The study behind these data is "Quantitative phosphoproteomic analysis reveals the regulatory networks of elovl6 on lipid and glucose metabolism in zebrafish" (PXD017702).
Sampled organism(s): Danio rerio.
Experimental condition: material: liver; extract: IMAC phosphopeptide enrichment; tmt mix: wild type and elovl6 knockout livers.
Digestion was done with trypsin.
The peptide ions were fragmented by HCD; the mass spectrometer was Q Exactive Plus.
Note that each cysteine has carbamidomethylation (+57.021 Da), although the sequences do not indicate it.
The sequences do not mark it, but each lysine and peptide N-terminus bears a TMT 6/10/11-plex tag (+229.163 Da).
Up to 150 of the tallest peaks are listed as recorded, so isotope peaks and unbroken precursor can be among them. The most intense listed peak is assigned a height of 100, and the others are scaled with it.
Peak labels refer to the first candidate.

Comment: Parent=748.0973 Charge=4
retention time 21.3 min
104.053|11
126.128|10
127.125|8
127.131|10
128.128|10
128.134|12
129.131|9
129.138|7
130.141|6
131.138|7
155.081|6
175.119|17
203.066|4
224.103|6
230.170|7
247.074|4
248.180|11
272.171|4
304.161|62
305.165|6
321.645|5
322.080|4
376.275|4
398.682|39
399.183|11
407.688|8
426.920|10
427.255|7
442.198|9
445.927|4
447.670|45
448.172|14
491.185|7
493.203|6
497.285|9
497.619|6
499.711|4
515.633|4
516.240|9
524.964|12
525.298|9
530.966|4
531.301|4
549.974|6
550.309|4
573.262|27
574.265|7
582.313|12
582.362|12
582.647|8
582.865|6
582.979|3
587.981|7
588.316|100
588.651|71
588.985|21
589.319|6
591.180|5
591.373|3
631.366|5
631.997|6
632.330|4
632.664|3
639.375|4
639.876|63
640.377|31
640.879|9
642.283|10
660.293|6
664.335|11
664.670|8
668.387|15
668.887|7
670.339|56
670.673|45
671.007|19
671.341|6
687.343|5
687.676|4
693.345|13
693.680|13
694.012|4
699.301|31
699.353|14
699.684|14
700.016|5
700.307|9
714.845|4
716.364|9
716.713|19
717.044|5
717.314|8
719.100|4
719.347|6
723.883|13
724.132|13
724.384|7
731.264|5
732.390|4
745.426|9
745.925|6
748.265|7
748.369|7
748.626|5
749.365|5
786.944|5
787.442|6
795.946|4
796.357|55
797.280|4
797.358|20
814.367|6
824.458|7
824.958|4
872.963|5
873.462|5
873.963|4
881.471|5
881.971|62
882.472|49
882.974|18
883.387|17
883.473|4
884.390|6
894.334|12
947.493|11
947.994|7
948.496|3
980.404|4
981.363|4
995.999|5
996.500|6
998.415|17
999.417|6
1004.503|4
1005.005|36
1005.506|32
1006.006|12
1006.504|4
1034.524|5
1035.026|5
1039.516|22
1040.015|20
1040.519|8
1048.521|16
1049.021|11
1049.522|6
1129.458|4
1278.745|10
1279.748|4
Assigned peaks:
mz,ion
104.053,imm(M)
126.128,reporter ion
127.125,reporter ion
127.131,reporter ion
128.128,reporter ion
128.134,reporter ion
129.131,reporter ion
129.138,reporter ion
130.141,reporter ion
131.138,reporter ion
155.081,GP internal
175.119,y1
203.066,DS internal
230.170,tag ion
247.074,DM internal
304.161,y2
305.165,y2 13C
321.645,y6-H3PO4^2
322.080,PGS(+79.97) internal
398.682,y8-H3PO4^2
399.183,y8-H3PO4^2 13C
426.920,b6^3
427.255,b6^3 13C
442.198,y9-H3PO4^2
445.927,b7^3
447.670,y8^2
448.172,y8^2 13C
491.185,y9^2
497.285,b9^3
497.619,b9^3 13C
499.711,y10-H3PO4^2
516.240,y4
530.966,b10^3
531.301,b10^3 13C
549.974,b11^3
550.309,b11^3 13C
573.262,y5
574.265,y5 13C
582.362,b5^2
582.865,b5^2 13C
588.316,b12^3
588.651,b12^3 13C
588.985,b12^3 13C2
589.319,b12^3 13C3
591.180,PGS(+79.97)GPD internal
631.366,b6-NH3^2
631.997,b13^3
632.330,b13^3 13C
632.664,b13^3 13C2
639.876,b6^2
640.377,b6^2 13C
640.879,b6^2 13C2
642.283,y6-H3PO4
668.387,b7^2
668.887,b7^2 13C
670.339,b14^3
670.673,b14^3 13C
671.007,b14^3 13C2
671.341,b14^3 13C3
699.301,y7-H3PO4
699.353,b15^3
699.684,b15^3 13C
700.016,b15^3 13C2
745.426,b9^2
745.925,b9^2 13C
786.944,b10-H2O^2
787.442,b10-H2O^2 13C
795.946,b10^2
796.357,y8-H3PO4
797.280,y7
797.358,y8-H3PO4 13C
824.458,b11^2
824.958,b11^2 13C
872.963,b12-H2O^2
873.462,b12-H2O^2 13C
873.963,b12-H2O^2 13C2
881.971,b12^2
882.472,b12^2 13C
882.974,b12^2 13C2
883.387,y9-H3PO4
883.473,b12^2 13C3
884.390,y9-H3PO4 13C
894.334,y8
947.493,b13^2
947.994,b13^2 13C
948.496,b13^2 13C2
981.363,y9
995.999,b14-H2O^2
996.500,b14-H2O^2 13C
998.415,y10-H3PO4
999.417,y10-H3PO4 13C
1005.005,b14^2
1005.506,b14^2 13C
1006.006,b14^2 13C2
1006.504,b14^2 13C3
1039.516,b15-H2O^2
1040.015,b15-H2O^2 13C
1040.519,b15-H2O^2 13C2
1048.521,b15^2
1049.021,b15^2 13C
1049.522,b15^2 13C2
1129.458,y11-H3PO4
1278.745,b6
1279.748,b6 13C
Best match: KRPWHDGPGTGDMDSPGS(+79.97)GPDER
Posterior probability: 99%
Formula: C117[13C]8H192N35[15N]2O44PS | Calculated mass: 2988.3591 Da | Intensity explained: 83% | Cleavages seen: 15 of 22 | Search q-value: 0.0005